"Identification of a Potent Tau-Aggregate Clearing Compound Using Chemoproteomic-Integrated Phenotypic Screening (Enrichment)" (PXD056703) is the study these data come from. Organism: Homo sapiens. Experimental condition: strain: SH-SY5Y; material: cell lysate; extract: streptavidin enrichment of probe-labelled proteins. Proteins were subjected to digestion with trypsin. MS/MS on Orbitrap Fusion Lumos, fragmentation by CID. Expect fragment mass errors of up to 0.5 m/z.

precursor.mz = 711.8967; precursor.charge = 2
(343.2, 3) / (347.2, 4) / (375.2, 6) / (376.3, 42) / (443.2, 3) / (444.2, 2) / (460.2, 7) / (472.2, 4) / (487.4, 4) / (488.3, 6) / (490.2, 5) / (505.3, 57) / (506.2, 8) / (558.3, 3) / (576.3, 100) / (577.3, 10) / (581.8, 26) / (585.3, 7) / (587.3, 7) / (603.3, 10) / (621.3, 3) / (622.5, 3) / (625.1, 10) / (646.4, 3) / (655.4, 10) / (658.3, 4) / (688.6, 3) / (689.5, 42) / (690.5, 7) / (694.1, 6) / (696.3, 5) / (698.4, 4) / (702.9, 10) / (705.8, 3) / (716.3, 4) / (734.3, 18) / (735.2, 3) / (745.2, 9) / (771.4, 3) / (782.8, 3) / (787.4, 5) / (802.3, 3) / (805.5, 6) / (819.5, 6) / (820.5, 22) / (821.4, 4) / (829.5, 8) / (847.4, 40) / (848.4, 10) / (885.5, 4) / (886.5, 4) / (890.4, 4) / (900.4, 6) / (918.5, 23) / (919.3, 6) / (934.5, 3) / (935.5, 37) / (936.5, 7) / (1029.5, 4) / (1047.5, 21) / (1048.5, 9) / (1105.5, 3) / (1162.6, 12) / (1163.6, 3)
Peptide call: IFGGLDMLAEK(tmt)
Match probability: 99%
Modifications: a TMT 6/10/11-plex tag on K11
Monoisotopic mass: 1421.7791 Da
Intensity explained: 83%
Source protein: Acidic leucine-rich nuclear phosphoprotein 32 family member B (ANP32B, Q92688)
Precursor neutral mass: 1421.779 Da
Assignments: [(576.3, "y3"), (505.3, "y2"), (689.5, "y4"), (376.3, "y1"), (847.4, "b8"), (935.5, "y6"), (581.8, "y9^2"), (918.5, "b9"), (820.5, "y5"), (1047.5, "b10"), (734.3, "b7"), (1162.6, "y9"), (702.9, "prec-18^2"), (655.4, "y10^2"), (577.3, "y3+i"), (848.4, "b8+i"), (603.3, "b6"), (1048.5, "y7"), (829.5, "b8-18"), (506.2, "y2+i"), (585.3, "b6-18"), (690.5, "y4+i"), (936.5, "y6+i"), (375.2, "b4"), (900.4, "b9-18"), (919.3, "b9+i"), (347.2, "a4"), (716.3, "b7-18"), (1029.5, "b10-18"), (487.4, "y2-18"), (821.4, "y5+i"), (890.4, "a9"), (1105.5, "y8"), (735.2, "b7+i"), (1163.6, "y9+i"), (558.3, "y3-18")]